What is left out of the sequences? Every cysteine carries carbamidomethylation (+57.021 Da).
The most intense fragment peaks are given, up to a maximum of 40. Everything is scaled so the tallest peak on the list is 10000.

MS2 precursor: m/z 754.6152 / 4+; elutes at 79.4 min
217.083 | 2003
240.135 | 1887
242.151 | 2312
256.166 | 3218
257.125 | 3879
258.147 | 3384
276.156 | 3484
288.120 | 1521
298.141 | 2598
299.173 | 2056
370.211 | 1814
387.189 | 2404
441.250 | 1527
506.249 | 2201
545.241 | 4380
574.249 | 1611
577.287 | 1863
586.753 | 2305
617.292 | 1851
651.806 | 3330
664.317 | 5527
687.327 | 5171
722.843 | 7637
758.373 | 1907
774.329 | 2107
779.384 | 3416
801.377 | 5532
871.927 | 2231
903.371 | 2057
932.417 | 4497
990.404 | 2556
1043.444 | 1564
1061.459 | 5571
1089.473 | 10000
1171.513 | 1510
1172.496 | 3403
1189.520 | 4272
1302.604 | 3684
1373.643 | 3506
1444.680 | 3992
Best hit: VSEAEKNSEDLAGQIAALQEMHSATEEK
P(correct): 0.99
Not ruled out: n/a
Modified residues: none; Theoretical neutral mass: 3014.4139 Da; Bonds covered: 16 of 27; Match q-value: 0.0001; Protein match: Exonuclease SbcC (KsCSTR_07100, Q1PZM2); Protein positions: 127-154; Protein's organism: Kuenenia stuttgartiensis; Precursor neutral mass: 3014.432 Da
Peaks accounted for: {"SE internal": 217.083, "QI internal": 242.151, "IAA internal": 256.166, "AGQ internal": 257.125, "y2-H2O": 258.147, "y2": 276.156, "SEA internal": 288.120, "b3-H2O": 298.141, "GQI internal": 299.173, "LAGQ internal": 370.211, "b4": 387.189, "y4": 506.249, "b10^2+": 545.241, "y5": 577.287, "y10-NH3^2+": 586.753, "y11^2+": 651.806, "y6": 664.317, "y12^2+": 687.327, "y13^2+": 722.843, "b7": 758.373, "y14^2+": 779.384, "y7": 801.377, "y16^2+": 871.927, "y8": 932.417, "y9-H2O": 1043.444, "y9": 1061.459, "b10": 1089.473, "y10-H2O": 1171.513, "y10-NH3": 1172.496, "y10": 1189.520, "y11": 1302.604, "y12": 1373.643, "y13": 1444.680}

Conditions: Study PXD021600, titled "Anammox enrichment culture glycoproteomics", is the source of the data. Species in the dataset: Candidatus Kuenenia stuttgartensis and Candidatus Brocadia sapporoensis. The sample: material: enrichment culture biomass. For digestion, trypsin was used. Data were collected with HCD fragmentation on Q Exactive.